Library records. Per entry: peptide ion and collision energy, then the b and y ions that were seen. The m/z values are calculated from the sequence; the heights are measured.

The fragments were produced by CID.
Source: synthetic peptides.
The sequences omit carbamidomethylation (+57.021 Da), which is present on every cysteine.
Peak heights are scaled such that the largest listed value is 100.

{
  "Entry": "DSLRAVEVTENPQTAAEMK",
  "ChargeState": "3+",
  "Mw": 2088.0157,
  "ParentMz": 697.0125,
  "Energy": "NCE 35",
  "mzs": [870.468,875.429,906.442,438.218,607.804,550.783,806.402,841.921,478.233,610.285,495.240,650.318,989.472,656.331,486.261,1100.558,971.516,971.962,642.357,407.196,771.400,1214.601,720.360,549.270,435.738,724.340,659.819,778.376,770.884,1118.515,472.251,1219.562,278.153,386.203,543.289,559.761,887.444,272.148,773.875,325.663,321.682,987.502,316.150,1318.631,275.139,1311.654],
  "intensities": [100,30,20,19,16,16,15,14,14,14,12,12,11,11,11,10,10,10,10,8,8,8,8,7,6,6,6,6,5,5,5,5,5,5,3,2,2,2,1,1,1,1,1,1,1,1],
  "annotation": ["b8","y8","b17++","y8++","b11++","b10++","b15++","b16++","y4","y11++","y9++","y6","y9","b12++","b9++","b10","b9","b18++","b6","y3","b7","b11","b13++","y5","b8++","y13++","y12++","y7","b14++","y10","b4","y11","y2","b7++","b5","y10++","y16++","b5++","y14++","y6++","b6++","y18++","b3","y12","y5++","b12"]
}

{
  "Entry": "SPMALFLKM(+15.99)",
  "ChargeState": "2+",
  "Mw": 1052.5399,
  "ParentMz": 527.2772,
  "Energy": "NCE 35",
  "mzs": [554.301,667.385,738.422,500.254,888.501,760.406,387.170,294.148,407.232,483.761,435.235,869.462,647.322,166.053,316.133,185.092,444.754,334.196,966.515],
  "intensities": [100,90,61,54,48,47,43,38,36,33,32,30,26,21,15,6,5,2,1],
  "annotation": ["y4","y5","y6","b5","b8","b7","b4","y2","y3","y8++","y7++","y7","b6","y1","b3","b2","b8++","y5++","y8"]
}

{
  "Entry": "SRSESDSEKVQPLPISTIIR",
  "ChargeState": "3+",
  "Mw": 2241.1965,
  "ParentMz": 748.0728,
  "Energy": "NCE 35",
  "mzs": [1009.640,799.504,878.349,617.289,553.260,662.274,722.357,1006.444,1137.699,1105.512,790.972,589.367,912.588,1000.039,1233.571,1236.767,400.255,682.935,1034.550,702.451,618.887,956.523,460.215,665.815,547.247,827.426,978.008,503.725,401.287,502.335,770.884,569.353,870.942,921.466,244.140,848.486,505.324,274.127,331.172,288.203,1443.707,375.157,1330.623,230.611,749.306,295.187],
  "intensities": [100,57,29,29,26,20,20,19,18,10,9,9,9,7,6,5,5,5,5,4,4,4,3,3,3,3,3,3,2,2,2,2,2,2,2,1,1,1,1,1,1,1,1,1,1,1],
  "annotation": ["y9","y7","b8","b11++","b10++","b6","b13++","b9","y10","b10","y14++","y5","y8","y18++","b11","y11","y7++","y12++","b19++","y6","y11++","y17++","b4","b12++","b5","b15++","b18++","b9++","y3","y4","b14++","y10++","b16++","b17++","b2","y15++","y9++","b5++","b3","y2","b13","b7++","b12","b4++","b7","y5++"]
}

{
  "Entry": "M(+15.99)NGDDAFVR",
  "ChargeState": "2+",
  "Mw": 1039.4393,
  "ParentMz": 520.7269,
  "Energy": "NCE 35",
  "mzs": [779.368,607.320,421.256,492.293,274.187,893.411,175.119,722.347,262.086,390.188,434.134,866.335,549.161,447.209,319.107,767.266,304.164,620.198],
  "intensities": [100,36,28,24,24,17,16,16,15,13,11,6,6,5,3,3,3,2],
  "annotation": ["y7","y5","y3","y4","y2","y8","y1","y6","b2","y7++","b4","b8","b5","y8++","b3","b7","y5++","b6"]
}

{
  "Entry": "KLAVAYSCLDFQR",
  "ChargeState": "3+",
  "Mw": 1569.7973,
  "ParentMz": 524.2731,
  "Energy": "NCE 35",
  "mzs": [565.273,503.773,678.357,450.246,561.287,463.213,646.392,419.697,698.850,447.231,412.292,483.329,544.745,893.455,580.264,339.682,303.178,634.821,733.424,367.216,838.388,175.119,283.140,323.700,925.420,1006.539,629.798,225.627,721.858,313.223,665.316,1121.566,242.168,242.186,157.115,1088.483,1268.634,206.650],
  "intensities": [100,60,38,34,32,29,28,22,21,19,19,18,13,13,13,12,11,11,10,9,9,6,5,3,3,3,2,2,2,2,1,1,1,1,1,1,1,1],
  "annotation": ["y4","b9++","y5","y3","b10++","y7++","b6","y6++","b12++","b8++","b4","b5","y8++","b8","y9++","y5++","y2","b11++","b7","b7++","y6","y1","y4++","b6++","y7","b9","y10++","y3++","y12++","b3","y11++","b10","b5++","b2","b3++","y8","b11","b4++"]
}

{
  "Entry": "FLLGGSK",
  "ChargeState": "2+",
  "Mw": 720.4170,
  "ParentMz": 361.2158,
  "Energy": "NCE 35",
  "mzs": [461.272,261.160,348.188,574.356,374.244,575.319,291.166,431.265,287.682,488.287,174.598],
  "intensities": [100,66,32,12,8,5,2,1,1,1,1],
  "annotation": ["y5","b2","y4","y6","b3","b6","y3","b4","y6++","b5","y4++"]
}

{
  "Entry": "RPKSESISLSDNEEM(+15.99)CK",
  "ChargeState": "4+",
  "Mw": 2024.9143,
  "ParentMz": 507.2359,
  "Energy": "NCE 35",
  "mzs": [600.815,583.221,499.785,657.836,454.179,543.301,471.171,443.243,573.933,712.264,722.357,413.657,614.745,399.727,627.277,524.922,307.143,591.594,623.945,469.288,438.893,356.636,362.536,571.229,292.114,598.331,254.161,826.307,714.803,333.526,382.256,147.113,685.363,671.287,514.687,343.185,798.447,229.126,779.324,786.879,157.101,885.479,886.888,200.115,235.148,154.075,941.334,940.412,1028.366,191.632],
  "intensities": [100,94,75,73,70,60,47,35,35,32,31,27,25,22,20,20,18,17,16,16,16,13,11,10,10,9,8,8,7,5,5,4,4,4,4,4,4,3,3,2,2,2,2,1,1,1,1,1,1,1],
  "annotation": ["b11++","y4","b9++","b12++","y3","b10++","y7++","b8++","b15+++","y5","b13++","y6++","y10++","b7++","b16+++","b14+++","y2","y15+++","y16+++","b4","b12+++","y5++","b10+++","y9++","y4++","b5","b2","y6","y12++","b9+++","b3","y1","b6","y11++","y8++","b6++","b7","b6+++","y13++","b14++","b4+++","b8","y15++","b5+++","b4++","y2++","y7","b16++","y8","b3++"]
}